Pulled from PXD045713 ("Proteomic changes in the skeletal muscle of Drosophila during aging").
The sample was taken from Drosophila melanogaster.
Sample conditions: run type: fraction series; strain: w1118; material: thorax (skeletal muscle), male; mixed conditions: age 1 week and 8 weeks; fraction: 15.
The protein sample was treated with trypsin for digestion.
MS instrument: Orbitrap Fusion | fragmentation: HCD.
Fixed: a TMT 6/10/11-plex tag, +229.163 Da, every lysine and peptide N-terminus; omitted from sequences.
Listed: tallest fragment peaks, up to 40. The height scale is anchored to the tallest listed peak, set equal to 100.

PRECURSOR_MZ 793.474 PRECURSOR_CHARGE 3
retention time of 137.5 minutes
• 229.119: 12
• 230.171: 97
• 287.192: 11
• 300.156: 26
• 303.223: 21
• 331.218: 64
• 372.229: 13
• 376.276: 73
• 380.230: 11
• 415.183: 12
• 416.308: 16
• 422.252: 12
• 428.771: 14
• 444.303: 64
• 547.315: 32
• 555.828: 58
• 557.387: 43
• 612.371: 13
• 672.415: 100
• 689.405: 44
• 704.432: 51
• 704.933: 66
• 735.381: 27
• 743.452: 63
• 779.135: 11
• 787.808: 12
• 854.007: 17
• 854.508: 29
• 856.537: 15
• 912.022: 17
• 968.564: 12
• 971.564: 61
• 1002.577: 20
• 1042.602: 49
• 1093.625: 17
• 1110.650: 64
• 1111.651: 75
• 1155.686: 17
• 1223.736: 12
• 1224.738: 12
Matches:
1) TLIDALDAILPPARPTDK | secure, 99%
Modifications: only the fixed ones
Molecular formula: C102[13C]8H186N24[15N]2O31
Theoretical neutral mass: 2377.3986 Da
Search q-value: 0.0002
Protein's organism: Drosophila melanogaster
Residues whose order the peaks leave open: P11-R14, P15-D17
What each peak is: 229.119: internal ID | 230.171: cleaved tag | 300.156: internal IDA | 303.223: a1+ | 331.218: b1+ | 376.276: y1+ | 415.183: internal DALD | 416.308: a2+ | 422.252: internal PPAR | 444.303: b2+ | 547.315: y8-NH3++ | 555.828: y8++ | 557.387: b3+ | 612.371: y9++ | 672.415: b4+ | 689.405: y4+ | 704.432: y11++ | 704.933: y11++ isotope | 743.452: b5+ | 787.808: precursor-NH3+++ | 854.007: y14++ | 854.508: y14++ isotope | 856.537: b6+ | 971.564: b7+ | 1042.602: b8+ | 1093.625: y8-NH3+ | 1110.650: y8+ | 1111.651: y8+ isotope | 1155.686: b9+ | 1223.736: y9+ | 1224.738: y9+ isotope